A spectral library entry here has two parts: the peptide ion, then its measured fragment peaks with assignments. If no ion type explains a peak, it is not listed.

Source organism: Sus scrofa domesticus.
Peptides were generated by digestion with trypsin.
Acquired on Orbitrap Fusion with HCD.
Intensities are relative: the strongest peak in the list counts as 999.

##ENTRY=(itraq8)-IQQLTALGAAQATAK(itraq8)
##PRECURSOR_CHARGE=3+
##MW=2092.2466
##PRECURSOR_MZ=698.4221
# m/z  int  ion
200.103  279  internal GAA
242.150  142  internal ALG
418.293  657  b1
451.314  999  y1
522.353  486  y2
546.351  396  b2
623.399  518  y3
674.410  542  b3
676.424  117  y4-H2O
694.437  376  y4
787.493  289  b4
805.467  122  y5-NH3
822.502  140  y5
870.533  235  b5-H2O
888.543  265  b5
941.575  175  b6-H2O
959.579  638  b6
1072.669  130  b7
1129.689  134  b8
1200.728  110  b9
Conf.: 99%

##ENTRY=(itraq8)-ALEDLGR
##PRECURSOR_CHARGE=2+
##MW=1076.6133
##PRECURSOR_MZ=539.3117
# m/z  int  ion
158.093  181  y1-NH3
175.119  999  y1
215.115  128  y2-NH3
328.198  95  y3-NH3
345.225  871  y3
376.244  426  b1
460.254  142  y4
489.330  105  b2
589.284  87  y5
618.373  94  b3
702.377  188  y6
733.398  304  b4
Conf.: 98%

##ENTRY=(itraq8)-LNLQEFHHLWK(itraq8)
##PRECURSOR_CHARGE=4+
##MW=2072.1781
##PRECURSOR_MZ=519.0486
# m/z  int  ion
110.072  77  immonium H
159.092  196  immonium W
390.297  88  a1
396.167  89  internal EFH-H2O
414.178  133  internal EFH
418.292  662  b1
444.272  136  y4 2+
451.313  924  y1
512.801  87  y5 2+
532.336  999  b2
637.395  545  y2
645.420  168  b3
706.376  117  y8-NH3 2+
750.479  312  y3
887.537  195  y4
Conf.: 99%

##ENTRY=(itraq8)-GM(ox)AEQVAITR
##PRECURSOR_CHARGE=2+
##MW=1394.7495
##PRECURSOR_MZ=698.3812
# m/z  int  ion
175.119  999  y1
259.140  88  y2-NH3
276.168  67  y2
460.289  59  y4
666.382  826  prec-CH4SO 2+
687.419  117  y6
816.467  58  y7
872.480  63  b6-CH4SO
887.495  130  y8
970.534  102  y9-CH4SO
Conf.: 99%

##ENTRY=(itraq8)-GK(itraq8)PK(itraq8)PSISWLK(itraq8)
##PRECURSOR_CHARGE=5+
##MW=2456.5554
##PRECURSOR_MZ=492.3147
# m/z  int  ion
159.092  737  immonium W
305.207  269  intact tag
362.228  137  b1
397.765  400  b2 2+
441.962  595  b4 3+
451.313  999  y1
503.323  128  b6 3+
541.019  65  b7 3+
564.398  238  y2
570.029  52  b8 3+
794.520  50  b2
Conf.: 99%

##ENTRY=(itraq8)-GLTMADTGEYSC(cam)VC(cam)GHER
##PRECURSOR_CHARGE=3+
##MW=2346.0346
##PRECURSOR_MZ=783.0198
# m/z  int  ion
110.072  177  immonium H
133.043  137  immonium C(cam)
136.076  999  immonium Y
159.077  109  internal TG
175.119  385  y1
187.072  167  internal AD
199.071  85  internal DT-H2O
217.082  68  internal DT
248.070  102  internal SC(cam)
270.108  115  internal ADT-H2O
288.118  120  internal ADT
304.163  161  y2
318.112  72  internal MAD
355.119  66  internal C(cam)GH
362.229  380  b1
424.194  69  y3-NH3
441.221  116  y3
447.317  182  a2
475.314  507  b2
498.243  399  y4
558.351  457  b3-H2O
576.361  716  b3
641.247  131  y5-NH3
658.273  702  y5
689.393  131  b4-H2O
707.402  564  b4
757.341  419  y6
778.439  313  b5
893.466  528  b6
917.373  470  y7
987.377  80  y8-NH3
994.524  89  b7
1004.404  744  y8
1051.537  200  b8
1152.590  81  a9
1167.467  371  y9
1180.578  344  b9
1296.507  71  y10
1353.530  143  y11
Conf.: 99%